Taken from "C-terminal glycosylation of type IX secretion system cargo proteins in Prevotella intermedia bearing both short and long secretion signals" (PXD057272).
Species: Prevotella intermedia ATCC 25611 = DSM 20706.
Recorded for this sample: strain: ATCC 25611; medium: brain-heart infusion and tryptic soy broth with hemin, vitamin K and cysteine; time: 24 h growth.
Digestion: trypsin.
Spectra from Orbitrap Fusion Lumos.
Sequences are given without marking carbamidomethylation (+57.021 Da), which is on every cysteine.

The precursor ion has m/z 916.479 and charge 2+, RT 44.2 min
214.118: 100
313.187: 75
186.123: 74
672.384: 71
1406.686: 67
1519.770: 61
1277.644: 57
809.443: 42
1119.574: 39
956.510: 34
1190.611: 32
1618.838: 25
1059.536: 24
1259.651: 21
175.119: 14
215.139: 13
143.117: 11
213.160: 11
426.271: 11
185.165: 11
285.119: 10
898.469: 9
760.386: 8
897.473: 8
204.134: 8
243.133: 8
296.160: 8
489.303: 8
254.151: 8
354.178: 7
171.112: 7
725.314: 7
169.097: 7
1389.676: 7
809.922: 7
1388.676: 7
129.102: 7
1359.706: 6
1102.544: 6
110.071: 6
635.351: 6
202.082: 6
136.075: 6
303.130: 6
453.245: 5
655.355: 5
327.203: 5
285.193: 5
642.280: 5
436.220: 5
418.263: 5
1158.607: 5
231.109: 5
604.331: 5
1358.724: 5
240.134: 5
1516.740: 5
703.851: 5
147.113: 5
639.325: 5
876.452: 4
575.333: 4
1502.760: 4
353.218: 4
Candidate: NVVLESAYFHPTWIR, 99%
PTMs: none; Molecular formula: C87H126N22O22; Bonds covered: 11 of 14; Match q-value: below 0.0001; Protein match: Phenylalanine--tRNA ligase beta subunit (pheT, A0A2A6EHW7); Organism: Prevotella intermedia; Observed mass: 1830.943 Da; Residues the ladder does not order: N1-V2, T12-I14
Interpreted peaks: 175.12 (y_1) | 575.33 (y_4) | 672.38 (y_5) | 809.44 (y_6) | 956.51 (y_7) | 1119.57 (y_8) | 1190.61 (y_9) | 1277.64 (y_10) | 639.33 (y_10++) | 1406.69 (y_11) | 703.85 (y_11++) | 1519.77 (y_12) | 760.39 (y_12++) | 1618.84 (y_13) | 809.92 (y_13++) | 214.12 (b_2) | 313.19 (b_3) | 426.27 (b_4) | 876.45 (b_8) | 655.36 (y_5-NH3) | 1102.54 (y_8-NH3) | 1388.68 (y_11-H2O) | 296.16 (b_3-NH3) | 186.12 (a_2) | 285.19 (a_3) | 185.17 (VL-CO internal) | 213.16 (VL internal) | 215.14 (LE-CO internal) | 243.13 (LE internal) | 110.07 (imm(H)) | 136.08 (imm(Y)) | 1389.68 (y_11-H2O isotope)